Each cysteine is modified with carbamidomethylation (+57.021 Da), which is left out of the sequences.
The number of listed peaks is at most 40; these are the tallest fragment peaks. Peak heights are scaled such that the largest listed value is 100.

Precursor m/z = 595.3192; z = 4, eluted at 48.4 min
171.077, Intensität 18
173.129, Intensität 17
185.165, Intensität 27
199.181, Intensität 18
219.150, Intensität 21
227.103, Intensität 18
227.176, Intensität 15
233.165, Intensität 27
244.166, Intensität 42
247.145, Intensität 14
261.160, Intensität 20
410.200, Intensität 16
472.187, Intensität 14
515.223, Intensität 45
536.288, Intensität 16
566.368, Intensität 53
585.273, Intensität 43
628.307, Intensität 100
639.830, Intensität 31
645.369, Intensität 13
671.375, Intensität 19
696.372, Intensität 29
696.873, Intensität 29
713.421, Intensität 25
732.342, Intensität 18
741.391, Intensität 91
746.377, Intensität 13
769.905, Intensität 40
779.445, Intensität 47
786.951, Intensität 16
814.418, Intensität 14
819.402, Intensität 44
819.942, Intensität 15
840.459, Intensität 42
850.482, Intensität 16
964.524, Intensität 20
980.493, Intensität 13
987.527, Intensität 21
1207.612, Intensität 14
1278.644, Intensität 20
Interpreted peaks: {"244.166": "y(2)", "779.445": "y(6)", "850.482": "y(7)", "964.524": "y(8)", "1207.612": "y(10)", "1278.644": "y(11)", "639.830": "y(11)(2+)", "696.372": "y(12)(2+)", "769.905": "y(13)(2+)", "515.223": "b(4)", "628.307": "b(5)", "741.391": "b(6)", "840.459": "b(7)", "987.527": "b(8)", "199.181": "int. LI-CO", "219.150": "int. VF-CO", "227.176": "int. LI", "233.165": "int. FL-CO", "247.145": "int. VF", "261.160": "int. FL", "536.288": "int. PYFK", "696.873": "y(12)(2+) isotope"}
Proposed sequence: ERNDLIVFLADQNAPYFKPK [0.98]
Modified residues: none; Chemical formula: C110H168N28O31; Calculated mass: 2377.2430 Da; Explained intensity: 64%; Bonds covered: 11 of 19; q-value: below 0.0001; From protein: T-cell immunomodulatory protein (ITFG1, Q8TB96); Taxon: Homo sapiens; Observed mass: 2377.248 Da

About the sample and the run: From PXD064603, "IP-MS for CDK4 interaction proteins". The sample material stems from Homo sapiens. Sample details: strain: HEK-293T; material: cells; genotype: Flag-CDK4 overexpression; treatment: anti-Flag immunoprecipitation; time: 48 h after transfection; extract: Flag M2-agarose pull-down, SDS-PAGE. The peptides come from proteins digested with trypsin. Which instrument and fragmentation? Orbitrap Fusion Lumos and HCD.